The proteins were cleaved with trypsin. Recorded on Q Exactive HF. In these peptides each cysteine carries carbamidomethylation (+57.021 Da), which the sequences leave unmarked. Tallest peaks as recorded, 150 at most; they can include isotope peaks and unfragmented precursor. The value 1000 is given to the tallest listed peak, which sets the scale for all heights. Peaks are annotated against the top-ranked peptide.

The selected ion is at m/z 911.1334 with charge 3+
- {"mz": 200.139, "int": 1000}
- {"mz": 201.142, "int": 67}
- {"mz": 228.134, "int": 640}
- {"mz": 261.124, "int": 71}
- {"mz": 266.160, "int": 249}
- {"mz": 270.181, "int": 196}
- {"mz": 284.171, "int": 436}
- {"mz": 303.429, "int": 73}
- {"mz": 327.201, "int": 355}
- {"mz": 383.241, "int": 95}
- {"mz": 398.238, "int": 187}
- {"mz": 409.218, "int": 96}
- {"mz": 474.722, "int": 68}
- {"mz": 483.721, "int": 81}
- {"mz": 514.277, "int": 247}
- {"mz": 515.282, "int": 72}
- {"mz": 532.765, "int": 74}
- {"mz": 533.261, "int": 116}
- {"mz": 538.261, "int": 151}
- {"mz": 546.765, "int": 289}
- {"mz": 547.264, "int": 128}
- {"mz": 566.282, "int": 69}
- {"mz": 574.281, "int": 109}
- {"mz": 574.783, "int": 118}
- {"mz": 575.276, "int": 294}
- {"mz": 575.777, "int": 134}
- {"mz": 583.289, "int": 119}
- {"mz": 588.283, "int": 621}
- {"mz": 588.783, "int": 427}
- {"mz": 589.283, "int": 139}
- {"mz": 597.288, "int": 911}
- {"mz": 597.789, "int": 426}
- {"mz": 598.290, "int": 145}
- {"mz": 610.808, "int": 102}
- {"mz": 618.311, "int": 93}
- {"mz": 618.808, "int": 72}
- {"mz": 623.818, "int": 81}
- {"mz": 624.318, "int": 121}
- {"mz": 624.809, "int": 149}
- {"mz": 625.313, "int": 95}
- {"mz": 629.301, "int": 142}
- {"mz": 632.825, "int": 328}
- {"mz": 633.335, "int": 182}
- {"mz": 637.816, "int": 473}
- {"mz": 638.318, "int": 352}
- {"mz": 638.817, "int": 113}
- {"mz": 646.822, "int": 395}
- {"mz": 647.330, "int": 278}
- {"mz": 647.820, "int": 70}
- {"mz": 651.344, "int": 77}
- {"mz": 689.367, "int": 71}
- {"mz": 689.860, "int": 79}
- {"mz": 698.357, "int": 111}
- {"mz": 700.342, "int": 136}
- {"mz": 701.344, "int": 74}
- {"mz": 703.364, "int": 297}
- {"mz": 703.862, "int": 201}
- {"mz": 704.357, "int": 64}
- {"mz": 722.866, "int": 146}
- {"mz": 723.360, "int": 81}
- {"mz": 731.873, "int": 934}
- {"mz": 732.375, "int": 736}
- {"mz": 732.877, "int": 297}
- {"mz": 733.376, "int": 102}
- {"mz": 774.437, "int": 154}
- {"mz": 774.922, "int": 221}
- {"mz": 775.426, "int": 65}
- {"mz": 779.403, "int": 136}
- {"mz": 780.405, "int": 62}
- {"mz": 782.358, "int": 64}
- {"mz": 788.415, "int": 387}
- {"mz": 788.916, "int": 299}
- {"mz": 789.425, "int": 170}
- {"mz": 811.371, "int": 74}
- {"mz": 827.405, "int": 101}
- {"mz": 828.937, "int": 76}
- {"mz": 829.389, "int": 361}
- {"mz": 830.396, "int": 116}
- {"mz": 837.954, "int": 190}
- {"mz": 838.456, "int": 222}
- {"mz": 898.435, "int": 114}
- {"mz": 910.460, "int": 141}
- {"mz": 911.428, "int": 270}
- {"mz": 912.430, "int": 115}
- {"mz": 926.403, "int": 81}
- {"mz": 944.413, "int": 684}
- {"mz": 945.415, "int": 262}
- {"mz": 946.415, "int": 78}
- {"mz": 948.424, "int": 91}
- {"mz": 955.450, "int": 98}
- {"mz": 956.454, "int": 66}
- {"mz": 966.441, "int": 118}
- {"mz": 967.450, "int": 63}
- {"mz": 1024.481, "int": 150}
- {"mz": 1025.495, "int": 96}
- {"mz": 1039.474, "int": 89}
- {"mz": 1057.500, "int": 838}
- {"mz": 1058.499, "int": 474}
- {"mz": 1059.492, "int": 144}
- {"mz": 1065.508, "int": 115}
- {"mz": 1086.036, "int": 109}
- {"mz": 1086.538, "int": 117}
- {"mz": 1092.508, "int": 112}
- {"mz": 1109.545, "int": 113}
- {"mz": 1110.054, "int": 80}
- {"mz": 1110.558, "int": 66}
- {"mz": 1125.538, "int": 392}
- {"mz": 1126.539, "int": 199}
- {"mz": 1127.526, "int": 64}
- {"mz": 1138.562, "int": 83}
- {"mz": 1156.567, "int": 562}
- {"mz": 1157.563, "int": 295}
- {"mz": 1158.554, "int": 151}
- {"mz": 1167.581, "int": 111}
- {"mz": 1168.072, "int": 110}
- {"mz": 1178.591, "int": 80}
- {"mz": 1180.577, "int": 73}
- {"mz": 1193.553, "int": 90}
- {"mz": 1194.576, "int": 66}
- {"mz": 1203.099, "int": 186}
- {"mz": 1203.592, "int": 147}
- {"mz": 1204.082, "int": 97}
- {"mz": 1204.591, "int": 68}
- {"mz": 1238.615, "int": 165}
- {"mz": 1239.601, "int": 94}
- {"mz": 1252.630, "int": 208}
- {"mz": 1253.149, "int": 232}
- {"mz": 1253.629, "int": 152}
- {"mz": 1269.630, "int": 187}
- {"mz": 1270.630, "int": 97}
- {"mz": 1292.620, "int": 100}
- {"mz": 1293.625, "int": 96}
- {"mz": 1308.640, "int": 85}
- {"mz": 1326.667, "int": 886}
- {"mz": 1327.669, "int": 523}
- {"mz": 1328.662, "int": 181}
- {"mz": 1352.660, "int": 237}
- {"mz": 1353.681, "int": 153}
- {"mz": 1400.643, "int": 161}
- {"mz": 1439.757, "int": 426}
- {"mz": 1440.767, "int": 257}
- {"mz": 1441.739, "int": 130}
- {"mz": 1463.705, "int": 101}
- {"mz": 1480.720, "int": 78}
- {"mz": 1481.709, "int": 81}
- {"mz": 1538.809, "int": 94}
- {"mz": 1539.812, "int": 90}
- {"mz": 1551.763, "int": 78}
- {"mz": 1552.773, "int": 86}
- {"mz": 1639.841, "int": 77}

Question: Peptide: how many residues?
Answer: Number of residues: 25.

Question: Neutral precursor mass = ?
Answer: Neutral mass = 3 × (m/z − 1.00728) = 2730.378 Da.

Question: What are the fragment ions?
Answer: 284.171 y2 | 383.241 y3 | 514.277 y4 | 629.301 y5 | 700.342 y6 | 829.389 y7 | 944.413 y8 | 1057.500 y9 | 1156.567 y10 | 1269.630 y11 | 1326.667 y12 | 1439.757 y13 | 1538.809 y14 | 1639.841 y15 | 1086.036 y20++ | 1167.581 y21++ | 1203.099 y22++ | 1252.630 y23++ | 228.134 b2 | 327.201 b3 | 398.238 b4 | 698.357 b6 | 827.405 b7 | 898.435 b8 | 955.450 b9 | 1092.508 b10 | 546.765 b10++ | 1193.553 b11 | 597.288 b11++ | 1292.620 b12 | 646.822 b12++ | 703.364 b13++ | 731.873 b14++ | 788.415 b15++ | 837.954 b16++ | 1109.545 b21++ | 266.160 y2-H2O | 811.371 y7-H2O | 926.403 y8-H2O | 1039.474 y9-H2O | 1138.562 y10-H2O | 1308.640 y12-H2O | 1194.576 y22-NH3++ | 538.261 b10-NH3++ | 588.283 b11-H2O++ | 637.816 b12-H2O++ | 722.866 b14-H2O++ | 779.403 b15-H2O++ | 828.937 b16-H2O++ | 200.139 a2 | 270.181 internal VIG | 201.142 a2 M+1 | 515.282 y4 M+1 | 547.264 b10++ M+1 | 588.783 b11-H2O++ M+1 | 589.283 b11-H2O++ M+2 | 597.789 b11++ M+1 | 598.290 b11++ M+2 | 638.318 b12-H2O++ M+1 | 638.817 b12-H2O++ M+2 | 647.330 b12++ M+1 | 701.344 y6 M+1 | 703.862 b13++ M+1 | 732.375 b14++ M+1 | 732.877 b14++ M+2 | 733.376 b14++ M+3 | 788.916 b15++ M+1 | 830.396 y7 M+1 | 838.456 b16++ M+1 | 945.415 y8 M+1 | 946.415 y8 M+2 | 956.454 b9 M+1 | 1058.499 y9 M+1 | 1086.538 y20++ M+1 | 1110.054 b21++ M+1 | 1110.558 b21++ M+2 | 1157.563 y10 M+1 | 1203.592 y22++ M+1 | 1270.630 y11 M+1 | 1293.625 b12 M+1 | 1327.669 y12 M+1 | 1328.662 y12 M+2 | 1440.767 y13 M+1 | 1539.812 y14 M+1

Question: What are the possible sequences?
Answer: NIVAYHEAGHTVIGLVLDEADMVHK (99%)

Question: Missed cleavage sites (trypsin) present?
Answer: No missed sites.

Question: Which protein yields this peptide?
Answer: ATP-dependent zinc metalloprotease FtsH (ftsH, A0ABN3ZFS3), residues 418 to 442.

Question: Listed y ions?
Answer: y2, y3, y4, y5, y6, y7, y8, y9, y10, y11, y12, y13, y14, y15, y20, y21, y22 and y23.

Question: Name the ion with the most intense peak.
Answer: What appears at m/z 200.139 is a2, namely the first 2 residues (NI), charge 1+, minus CO.